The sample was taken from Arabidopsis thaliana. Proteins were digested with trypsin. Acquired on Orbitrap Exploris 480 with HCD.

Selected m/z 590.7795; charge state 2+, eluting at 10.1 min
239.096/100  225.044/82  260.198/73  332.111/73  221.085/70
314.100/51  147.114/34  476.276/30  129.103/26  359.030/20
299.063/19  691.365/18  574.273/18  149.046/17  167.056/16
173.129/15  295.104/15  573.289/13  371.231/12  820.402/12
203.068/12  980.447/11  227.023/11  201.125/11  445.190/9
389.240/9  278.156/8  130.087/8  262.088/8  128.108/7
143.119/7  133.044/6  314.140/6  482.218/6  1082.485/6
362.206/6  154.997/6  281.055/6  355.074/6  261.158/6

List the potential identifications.
VTC[+57.0215]ETEVTNK, 99%

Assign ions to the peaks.
147.114 [y1], 261.158 [y2], 362.206 [y3], 691.365 [y6], 820.402 [y7], 980.447 [y8], 201.125 [b2], 129.103 [y1-H2O], 130.087 [y1-NH3], 573.289 [y5-NH3], 173.129 [a2], 133.044 [immonium C(cam)]